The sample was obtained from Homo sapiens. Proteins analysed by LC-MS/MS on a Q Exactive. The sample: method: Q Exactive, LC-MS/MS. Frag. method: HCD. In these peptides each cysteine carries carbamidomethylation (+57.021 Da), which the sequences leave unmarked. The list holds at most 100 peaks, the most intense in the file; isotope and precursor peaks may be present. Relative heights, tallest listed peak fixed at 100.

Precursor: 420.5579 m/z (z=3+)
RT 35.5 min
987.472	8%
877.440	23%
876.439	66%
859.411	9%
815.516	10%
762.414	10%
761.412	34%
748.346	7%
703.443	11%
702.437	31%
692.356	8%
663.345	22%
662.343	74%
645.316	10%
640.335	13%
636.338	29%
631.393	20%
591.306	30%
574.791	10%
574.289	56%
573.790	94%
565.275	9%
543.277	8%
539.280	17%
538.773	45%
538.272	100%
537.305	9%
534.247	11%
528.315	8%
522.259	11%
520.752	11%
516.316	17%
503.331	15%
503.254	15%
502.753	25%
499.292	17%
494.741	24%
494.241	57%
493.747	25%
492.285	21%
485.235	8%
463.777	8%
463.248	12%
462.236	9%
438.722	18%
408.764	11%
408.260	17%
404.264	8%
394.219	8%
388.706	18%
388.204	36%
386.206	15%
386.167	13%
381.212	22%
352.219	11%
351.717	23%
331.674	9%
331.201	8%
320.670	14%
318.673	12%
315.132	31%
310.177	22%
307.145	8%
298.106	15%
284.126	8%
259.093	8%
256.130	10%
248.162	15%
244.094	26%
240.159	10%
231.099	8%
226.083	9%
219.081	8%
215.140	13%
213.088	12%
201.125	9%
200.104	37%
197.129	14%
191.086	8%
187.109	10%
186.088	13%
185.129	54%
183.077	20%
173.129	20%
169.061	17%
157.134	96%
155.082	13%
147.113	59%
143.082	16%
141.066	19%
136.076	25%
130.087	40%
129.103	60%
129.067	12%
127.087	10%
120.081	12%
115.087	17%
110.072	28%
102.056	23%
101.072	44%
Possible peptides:
* LAAQDVAQRCK (very high, 99%)
Mods: only the fixed ones
Mass error: +5.3 ppm
Bond coverage: 10 of 10
Precursor neutral mass: 1258.652 Da
Order not fixed by the main ion series: none
Interpreted peaks: 101.072 immonium Q | 115.087 internal AA-CO | 129.103 y1-H2O | 130.087 y1-NH3 | 143.082 internal AA | 147.113 y1 | 157.134 a2 | 185.129 b2 | 200.104 internal AQ | 244.094 internal QD | 307.145 y2 | 315.132 internal AQD | 331.674 y5²⁺ | 381.212 y6²⁺ | 386.167 internal AAQD | 438.722 y7²⁺ | 463.248 y3 | 493.747 y8-H2O²⁺ | 494.241 y8-NH3²⁺ | 494.741 y8-NH3²⁺ isotope | 502.753 y8²⁺ | 503.254 y8²⁺ isotope | 538.272 y9²⁺ | 538.773 y9²⁺ isotope | 565.275 y10-NH3²⁺ | 573.790 y10²⁺ | 574.289 y10²⁺ isotope | 574.791 y10²⁺ 2nd isotope | 591.306 y4 | 645.316 y5-NH3 | 662.343 y5 | 663.345 y5 isotope | 761.412 y6 | 762.414 y6 isotope | 859.411 y7-NH3 | 876.439 y7 | 877.440 y7 isotope | 987.472 y8-NH3